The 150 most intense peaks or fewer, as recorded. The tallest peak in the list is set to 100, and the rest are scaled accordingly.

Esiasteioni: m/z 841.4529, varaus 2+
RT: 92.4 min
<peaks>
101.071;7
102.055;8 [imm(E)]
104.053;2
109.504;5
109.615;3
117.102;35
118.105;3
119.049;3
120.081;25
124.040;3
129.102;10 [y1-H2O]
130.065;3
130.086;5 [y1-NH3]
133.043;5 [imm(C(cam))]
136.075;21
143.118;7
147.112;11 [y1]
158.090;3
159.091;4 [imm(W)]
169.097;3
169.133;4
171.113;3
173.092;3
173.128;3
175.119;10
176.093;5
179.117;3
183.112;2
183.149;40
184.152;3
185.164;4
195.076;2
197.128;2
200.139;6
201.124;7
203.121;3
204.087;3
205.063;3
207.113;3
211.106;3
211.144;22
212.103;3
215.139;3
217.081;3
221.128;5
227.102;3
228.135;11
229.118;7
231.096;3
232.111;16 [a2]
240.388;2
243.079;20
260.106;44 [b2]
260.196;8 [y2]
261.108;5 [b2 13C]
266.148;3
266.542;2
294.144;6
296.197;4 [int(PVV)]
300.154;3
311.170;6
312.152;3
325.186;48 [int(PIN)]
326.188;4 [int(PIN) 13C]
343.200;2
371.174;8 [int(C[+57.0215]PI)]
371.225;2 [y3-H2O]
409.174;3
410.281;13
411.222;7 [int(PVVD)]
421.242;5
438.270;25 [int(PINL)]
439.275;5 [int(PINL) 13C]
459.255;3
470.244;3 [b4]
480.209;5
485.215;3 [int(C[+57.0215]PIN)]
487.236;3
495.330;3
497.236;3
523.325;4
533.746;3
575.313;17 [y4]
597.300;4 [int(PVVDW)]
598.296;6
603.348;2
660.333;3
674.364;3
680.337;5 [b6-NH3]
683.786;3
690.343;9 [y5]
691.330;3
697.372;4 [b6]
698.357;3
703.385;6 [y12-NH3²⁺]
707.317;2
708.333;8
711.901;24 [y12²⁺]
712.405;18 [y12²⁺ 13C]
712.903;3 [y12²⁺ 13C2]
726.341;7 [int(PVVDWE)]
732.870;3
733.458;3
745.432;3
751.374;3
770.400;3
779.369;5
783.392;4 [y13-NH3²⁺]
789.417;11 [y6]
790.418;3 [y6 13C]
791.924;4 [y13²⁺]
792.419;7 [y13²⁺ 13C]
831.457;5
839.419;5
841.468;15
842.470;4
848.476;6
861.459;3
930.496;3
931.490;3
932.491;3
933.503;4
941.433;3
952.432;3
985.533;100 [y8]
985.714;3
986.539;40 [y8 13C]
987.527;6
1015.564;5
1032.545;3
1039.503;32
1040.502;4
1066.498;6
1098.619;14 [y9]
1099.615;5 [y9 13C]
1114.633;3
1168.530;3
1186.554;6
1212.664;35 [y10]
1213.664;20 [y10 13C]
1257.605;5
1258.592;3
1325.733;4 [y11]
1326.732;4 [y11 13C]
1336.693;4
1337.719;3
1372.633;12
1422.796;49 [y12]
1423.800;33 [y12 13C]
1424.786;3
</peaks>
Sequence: VC[+57.0215]PINLPVVDWELK - very strong
PTMs: carbamidomethylation on C2 | Calculated monoisotopic mass: 1680.8909 Da | Precursor mass error: +0.2 ppm | Share of listed intensity explained: 52% | Bonds covered: 11 of 13 | Precursor neutral mass: 1680.891 Da | Residues whose order the peaks leave open: P7-V8, W11-E12

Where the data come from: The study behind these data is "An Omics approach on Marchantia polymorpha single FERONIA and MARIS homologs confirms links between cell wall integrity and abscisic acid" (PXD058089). Sample source (organism): Marchantia polymorpha. Conditions of this sample: run type: fraction series; material: thallus with rhizoids; pooled conditions: Tak-1, Tak-2, Mpfer-1, Mpmri-1; extract: strong cation exchange fractionation; fraction: SCX fraction 7. Proteolysis: trypsin. Fragmentation: HCD; instrument: Q Exactive Plus.